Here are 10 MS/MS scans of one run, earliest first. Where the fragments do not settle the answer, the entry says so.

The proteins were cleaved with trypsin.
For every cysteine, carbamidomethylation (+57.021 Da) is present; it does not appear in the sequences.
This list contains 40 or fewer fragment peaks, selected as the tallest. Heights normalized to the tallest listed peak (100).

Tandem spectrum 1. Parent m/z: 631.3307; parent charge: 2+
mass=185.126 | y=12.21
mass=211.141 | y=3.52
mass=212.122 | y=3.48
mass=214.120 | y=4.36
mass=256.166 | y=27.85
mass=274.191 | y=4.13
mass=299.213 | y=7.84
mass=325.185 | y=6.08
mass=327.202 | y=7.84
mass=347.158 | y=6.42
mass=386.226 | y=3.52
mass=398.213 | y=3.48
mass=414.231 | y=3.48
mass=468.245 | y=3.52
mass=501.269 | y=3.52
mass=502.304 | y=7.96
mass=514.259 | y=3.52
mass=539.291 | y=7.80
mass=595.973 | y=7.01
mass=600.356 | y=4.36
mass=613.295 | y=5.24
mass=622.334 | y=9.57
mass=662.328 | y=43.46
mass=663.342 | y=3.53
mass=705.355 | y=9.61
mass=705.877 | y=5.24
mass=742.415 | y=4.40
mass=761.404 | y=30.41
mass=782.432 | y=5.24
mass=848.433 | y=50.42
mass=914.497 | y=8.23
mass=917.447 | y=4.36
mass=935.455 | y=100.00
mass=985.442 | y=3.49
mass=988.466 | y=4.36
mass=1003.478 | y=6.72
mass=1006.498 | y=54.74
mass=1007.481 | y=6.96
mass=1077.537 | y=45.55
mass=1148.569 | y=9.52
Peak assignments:
274.191  y2
502.304  y4
662.328  y5
761.404  y6
848.433  y7
935.455  y8
1006.498  y9
1077.537  y10
1148.569  y11
185.126  b2
256.166  b3
327.202  b4
414.231  b5
501.269  b6
988.466  b10
917.447  y8-H2O
622.334  prec-H2O 2+
214.120  internal-AAA
Call: LAAASSVCEVVR (prob. 99%)
Modifications: only the fixed ones; Elemental formula: C52H92N16O18S

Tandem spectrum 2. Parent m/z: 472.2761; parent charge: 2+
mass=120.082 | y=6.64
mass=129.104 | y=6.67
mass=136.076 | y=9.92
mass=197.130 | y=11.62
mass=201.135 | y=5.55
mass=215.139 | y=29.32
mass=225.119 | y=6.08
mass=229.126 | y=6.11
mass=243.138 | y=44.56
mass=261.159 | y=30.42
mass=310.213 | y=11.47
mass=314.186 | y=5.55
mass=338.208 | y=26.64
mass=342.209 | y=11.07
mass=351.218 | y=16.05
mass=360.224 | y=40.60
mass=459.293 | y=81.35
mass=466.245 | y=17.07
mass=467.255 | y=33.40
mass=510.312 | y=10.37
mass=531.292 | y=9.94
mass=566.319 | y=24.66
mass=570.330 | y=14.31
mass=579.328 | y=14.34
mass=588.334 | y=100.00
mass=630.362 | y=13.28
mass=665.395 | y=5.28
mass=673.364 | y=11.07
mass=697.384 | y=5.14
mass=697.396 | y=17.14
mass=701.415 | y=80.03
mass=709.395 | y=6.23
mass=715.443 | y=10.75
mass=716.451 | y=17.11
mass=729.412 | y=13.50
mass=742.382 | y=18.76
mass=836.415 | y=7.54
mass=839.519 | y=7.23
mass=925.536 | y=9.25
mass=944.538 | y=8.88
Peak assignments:
261.159  y2
360.224  y3
459.293  y4
588.334  y5
701.415  y6
351.218  y6 2+
243.138  b2
570.330  y5-H2O
342.209  y6-H2O 2+
338.208  b3-H2O
467.255  b4-H2O
566.319  b5-H2O
665.395  b6-H2O
215.139  a2
Call: ELLEVVNK (prob. 99%)
Modifications: none; Elemental formula: C42H74N10O14

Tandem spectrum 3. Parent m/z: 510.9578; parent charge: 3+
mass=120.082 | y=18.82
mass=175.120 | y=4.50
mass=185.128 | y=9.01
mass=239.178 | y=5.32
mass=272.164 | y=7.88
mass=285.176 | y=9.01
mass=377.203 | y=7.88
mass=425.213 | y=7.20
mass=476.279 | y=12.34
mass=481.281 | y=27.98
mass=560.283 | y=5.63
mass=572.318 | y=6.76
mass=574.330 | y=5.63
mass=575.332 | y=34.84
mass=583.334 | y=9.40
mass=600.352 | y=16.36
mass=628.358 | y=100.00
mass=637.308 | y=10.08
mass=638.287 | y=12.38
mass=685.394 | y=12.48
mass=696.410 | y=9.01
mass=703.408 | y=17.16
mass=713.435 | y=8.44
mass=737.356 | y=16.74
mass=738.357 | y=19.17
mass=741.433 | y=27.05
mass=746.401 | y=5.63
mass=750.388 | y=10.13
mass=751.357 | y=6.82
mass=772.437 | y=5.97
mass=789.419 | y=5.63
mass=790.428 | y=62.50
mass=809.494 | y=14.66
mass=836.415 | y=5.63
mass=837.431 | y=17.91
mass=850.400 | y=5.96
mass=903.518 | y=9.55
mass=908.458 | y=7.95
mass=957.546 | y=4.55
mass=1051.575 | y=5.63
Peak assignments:
377.203  y3
476.279  y4
575.332  y5
703.408  y6
790.428  y7
903.518  y8
481.281  b4
628.358  b5
741.433  b6
685.394  y6-H2O
120.082  immonium F
Call: RQPVFISQVVTEK (prob. 99%)
Modifications: none; Elemental formula: C69H115N19O20

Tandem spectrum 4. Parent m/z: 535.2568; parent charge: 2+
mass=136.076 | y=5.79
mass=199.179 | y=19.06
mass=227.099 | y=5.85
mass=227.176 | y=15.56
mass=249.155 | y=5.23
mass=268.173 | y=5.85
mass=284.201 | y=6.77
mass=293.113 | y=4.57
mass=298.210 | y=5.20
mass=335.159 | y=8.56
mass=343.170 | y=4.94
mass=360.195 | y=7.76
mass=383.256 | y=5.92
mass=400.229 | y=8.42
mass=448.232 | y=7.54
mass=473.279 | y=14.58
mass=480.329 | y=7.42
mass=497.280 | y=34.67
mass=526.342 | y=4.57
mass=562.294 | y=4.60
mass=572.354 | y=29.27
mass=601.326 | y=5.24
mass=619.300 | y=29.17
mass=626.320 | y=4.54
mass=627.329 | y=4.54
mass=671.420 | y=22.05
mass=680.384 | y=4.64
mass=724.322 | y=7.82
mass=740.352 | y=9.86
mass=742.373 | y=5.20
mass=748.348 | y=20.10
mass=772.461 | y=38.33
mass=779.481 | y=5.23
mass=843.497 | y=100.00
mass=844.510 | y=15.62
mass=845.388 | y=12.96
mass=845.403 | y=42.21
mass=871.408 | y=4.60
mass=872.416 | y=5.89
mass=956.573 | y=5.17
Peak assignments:
448.232  y3
619.300  y5
748.348  y6
845.388  y7
Call: (-17.03)-QLPEGNICR (prob. 90%)
Modifications: cyclisation to pyroglutamate on the N-terminus; Elemental formula: C44H72N14O15S

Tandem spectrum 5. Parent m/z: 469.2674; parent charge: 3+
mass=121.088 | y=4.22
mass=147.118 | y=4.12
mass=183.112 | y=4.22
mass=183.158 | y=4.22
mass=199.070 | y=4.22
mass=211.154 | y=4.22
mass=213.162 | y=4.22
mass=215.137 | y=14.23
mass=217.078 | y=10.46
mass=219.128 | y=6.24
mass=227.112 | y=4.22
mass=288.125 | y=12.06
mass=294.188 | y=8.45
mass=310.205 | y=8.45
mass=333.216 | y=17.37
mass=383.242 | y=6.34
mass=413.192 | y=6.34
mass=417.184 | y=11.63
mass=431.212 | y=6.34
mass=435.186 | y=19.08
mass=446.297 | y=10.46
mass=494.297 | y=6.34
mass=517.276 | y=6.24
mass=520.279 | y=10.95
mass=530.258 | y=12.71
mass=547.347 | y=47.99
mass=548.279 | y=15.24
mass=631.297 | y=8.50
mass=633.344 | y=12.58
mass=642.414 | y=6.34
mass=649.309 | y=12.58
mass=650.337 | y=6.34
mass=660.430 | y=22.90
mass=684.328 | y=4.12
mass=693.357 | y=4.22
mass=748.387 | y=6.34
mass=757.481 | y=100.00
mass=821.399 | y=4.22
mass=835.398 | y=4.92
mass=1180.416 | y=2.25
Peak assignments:
333.216  y3
446.297  y4
547.347  y5
660.430  y6
757.481  y7
435.186  b4
548.279  b5
649.309  b6
215.137  y4-NH3 2+
642.414  y6-H2O
417.184  b4-H2O
530.258  b5-H2O
631.297  b6-H2O
520.279  a5
431.212  internal-SEIT
Call: FASEITPITISVK (prob. 99%)
Modifications: none; Elemental formula: C65H108N14O20

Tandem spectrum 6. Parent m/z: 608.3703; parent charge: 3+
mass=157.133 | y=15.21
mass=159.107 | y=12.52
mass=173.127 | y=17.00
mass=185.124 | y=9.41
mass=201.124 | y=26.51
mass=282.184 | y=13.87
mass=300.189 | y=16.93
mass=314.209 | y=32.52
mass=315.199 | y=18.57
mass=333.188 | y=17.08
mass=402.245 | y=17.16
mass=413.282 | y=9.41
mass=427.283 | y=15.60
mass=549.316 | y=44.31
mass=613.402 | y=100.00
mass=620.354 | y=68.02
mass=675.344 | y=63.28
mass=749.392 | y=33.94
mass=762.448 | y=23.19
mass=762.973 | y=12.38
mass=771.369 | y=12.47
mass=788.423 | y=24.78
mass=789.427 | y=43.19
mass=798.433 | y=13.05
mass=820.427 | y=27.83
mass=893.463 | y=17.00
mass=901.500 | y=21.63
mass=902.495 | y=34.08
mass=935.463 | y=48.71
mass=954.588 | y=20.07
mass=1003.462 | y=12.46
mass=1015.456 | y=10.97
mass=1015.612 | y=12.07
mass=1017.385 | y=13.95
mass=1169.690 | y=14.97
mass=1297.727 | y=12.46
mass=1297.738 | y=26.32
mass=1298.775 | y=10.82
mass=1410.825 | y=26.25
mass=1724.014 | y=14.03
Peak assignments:
613.402  y5
954.588  y8
1169.690  y10
1297.738  y12
1410.825  y13
762.448  y14 2+
1724.014  y16
300.189  b3
413.282  b4
282.184  b3-H2O
Call: VSILIGASQDLIPQLKK (prob. 90%)
Modifications: none; Elemental formula: C83H147N21O24

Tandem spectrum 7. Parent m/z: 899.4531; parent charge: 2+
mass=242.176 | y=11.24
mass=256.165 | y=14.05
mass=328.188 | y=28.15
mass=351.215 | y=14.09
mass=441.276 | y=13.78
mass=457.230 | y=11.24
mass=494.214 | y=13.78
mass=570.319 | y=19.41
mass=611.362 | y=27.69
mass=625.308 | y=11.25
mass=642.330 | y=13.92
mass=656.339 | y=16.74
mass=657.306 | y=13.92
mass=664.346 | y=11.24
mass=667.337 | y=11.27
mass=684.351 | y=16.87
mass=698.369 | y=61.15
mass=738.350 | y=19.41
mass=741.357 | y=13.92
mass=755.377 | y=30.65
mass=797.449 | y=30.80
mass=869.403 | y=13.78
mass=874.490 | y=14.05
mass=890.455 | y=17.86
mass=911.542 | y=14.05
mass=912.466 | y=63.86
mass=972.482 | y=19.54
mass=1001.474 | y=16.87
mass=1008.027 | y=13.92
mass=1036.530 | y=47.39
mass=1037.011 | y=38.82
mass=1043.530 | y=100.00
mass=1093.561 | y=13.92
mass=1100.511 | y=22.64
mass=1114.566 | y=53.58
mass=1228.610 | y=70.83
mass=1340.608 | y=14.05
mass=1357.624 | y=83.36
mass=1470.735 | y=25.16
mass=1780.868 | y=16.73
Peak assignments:
1001.474  y9
1228.610  y11
1357.624  y12
1470.735  y13
328.188  b3
441.276  b4
570.319  b5
797.449  b7
741.357  y6-NH3
1340.608  y12-NH3
890.455  prec-H2O 2+
Call: VIDIEINGDAVDLHM(+15.99)K (prob. 60%); VIDIENIGDAVDLHM(+15.99)K (prob. 30%)
Two adjacent residues could be the other way round.

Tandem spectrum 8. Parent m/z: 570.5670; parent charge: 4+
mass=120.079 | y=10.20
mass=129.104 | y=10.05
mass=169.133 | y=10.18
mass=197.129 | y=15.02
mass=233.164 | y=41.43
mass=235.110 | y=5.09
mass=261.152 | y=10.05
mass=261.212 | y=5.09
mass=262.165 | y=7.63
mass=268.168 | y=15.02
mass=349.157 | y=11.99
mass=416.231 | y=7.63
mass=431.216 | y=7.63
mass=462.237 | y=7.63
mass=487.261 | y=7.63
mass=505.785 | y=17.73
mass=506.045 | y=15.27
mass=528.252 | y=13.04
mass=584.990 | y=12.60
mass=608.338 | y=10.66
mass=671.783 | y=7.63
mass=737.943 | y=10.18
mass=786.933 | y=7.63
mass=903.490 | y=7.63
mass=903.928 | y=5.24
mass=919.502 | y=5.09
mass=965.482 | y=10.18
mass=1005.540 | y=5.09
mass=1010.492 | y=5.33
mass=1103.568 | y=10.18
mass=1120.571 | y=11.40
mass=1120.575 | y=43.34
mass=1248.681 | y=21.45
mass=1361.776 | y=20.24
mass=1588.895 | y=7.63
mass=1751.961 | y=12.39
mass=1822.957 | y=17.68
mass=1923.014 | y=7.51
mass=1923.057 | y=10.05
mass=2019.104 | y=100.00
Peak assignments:
1120.575  y9
1248.681  y10
1361.776  y11
737.943  y12 2+
1588.895  y13
1751.961  y14
1822.957  y15
608.338  y15 3+
2019.104  y17
1005.540  y8-H2O
1103.568  y9-NH3
903.490  y15-NH3 2+
233.164  a2
197.129  internal-PV
235.110  internal-AY
268.168  internal-PVA
462.237  internal-AYNL
120.079  immonium F
Call: LFPVAYNLIKPFLSEDTRR (prob. 90%)
Modifications: none; Elemental formula: C107H167N27O28

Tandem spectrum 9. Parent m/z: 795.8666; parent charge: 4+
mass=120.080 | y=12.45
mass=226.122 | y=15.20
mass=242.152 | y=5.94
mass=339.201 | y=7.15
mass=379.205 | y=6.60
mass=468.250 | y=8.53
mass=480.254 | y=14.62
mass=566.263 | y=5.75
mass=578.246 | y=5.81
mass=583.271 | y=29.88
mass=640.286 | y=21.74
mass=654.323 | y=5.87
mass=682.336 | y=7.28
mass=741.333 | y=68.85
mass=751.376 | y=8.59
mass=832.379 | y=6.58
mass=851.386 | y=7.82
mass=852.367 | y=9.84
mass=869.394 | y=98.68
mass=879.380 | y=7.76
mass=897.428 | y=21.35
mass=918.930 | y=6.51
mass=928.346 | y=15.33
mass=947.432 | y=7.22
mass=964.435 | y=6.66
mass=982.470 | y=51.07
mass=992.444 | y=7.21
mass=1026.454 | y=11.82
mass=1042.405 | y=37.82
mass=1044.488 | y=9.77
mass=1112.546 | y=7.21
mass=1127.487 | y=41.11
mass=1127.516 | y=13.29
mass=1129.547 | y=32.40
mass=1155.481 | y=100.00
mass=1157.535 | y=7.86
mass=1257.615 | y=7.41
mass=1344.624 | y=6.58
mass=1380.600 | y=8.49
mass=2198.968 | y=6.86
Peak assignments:
379.205  y3
480.254  y4
640.286  y5
741.333  y6
869.394  y7
982.470  y8
1129.547  y9
1257.615  y10
1344.624  y11
928.346  b7
1042.405  b8
1155.481  b9
578.246  b9 2+
1380.600  b11
918.930  b15 2+
1026.454  b17 2+
2198.968  b18
851.386  y7-H2O
852.367  y7-NH3
1127.487  a9
339.201  internal-IPQ
583.271  internal-PQLED
682.336  internal-PQLEDV
120.080  immonium F
Call: YCGFREDNIPQLEDVSQFLQTCTGFR (prob. 99%)
Modifications: only the fixed ones; Elemental formula: C138H206N38O45S2

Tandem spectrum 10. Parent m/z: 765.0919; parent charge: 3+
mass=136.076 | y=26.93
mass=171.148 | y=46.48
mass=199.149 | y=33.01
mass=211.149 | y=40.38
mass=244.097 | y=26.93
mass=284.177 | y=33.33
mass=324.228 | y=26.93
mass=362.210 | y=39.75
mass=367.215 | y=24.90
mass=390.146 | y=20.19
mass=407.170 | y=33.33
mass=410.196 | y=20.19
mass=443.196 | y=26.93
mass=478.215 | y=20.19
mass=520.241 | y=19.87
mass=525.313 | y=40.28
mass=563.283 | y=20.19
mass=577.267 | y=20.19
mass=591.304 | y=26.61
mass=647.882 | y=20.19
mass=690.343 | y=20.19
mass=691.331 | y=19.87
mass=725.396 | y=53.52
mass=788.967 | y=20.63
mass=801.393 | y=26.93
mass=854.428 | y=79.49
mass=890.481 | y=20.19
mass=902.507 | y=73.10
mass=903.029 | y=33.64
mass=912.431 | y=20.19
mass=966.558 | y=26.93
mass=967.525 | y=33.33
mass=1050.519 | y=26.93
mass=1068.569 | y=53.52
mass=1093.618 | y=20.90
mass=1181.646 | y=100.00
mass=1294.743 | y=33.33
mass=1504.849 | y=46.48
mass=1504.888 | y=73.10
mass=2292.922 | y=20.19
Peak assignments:
284.177  y2
525.313  y4
725.396  y6
854.428  y7
967.525  y8
1068.569  y9
1181.646  y10
1294.743  y11
647.882  y11 2+
1504.888  y13
902.507  y16 2+
966.558  y17 2+
362.210  b3
171.148  a2
324.228  internal-PLI
520.241  internal-YQDL
136.076  immonium Y
Call: VVYQDLAPLILTIEEAIQHK (prob. 90%)
Modifications: none; Elemental formula: C106H173N25O31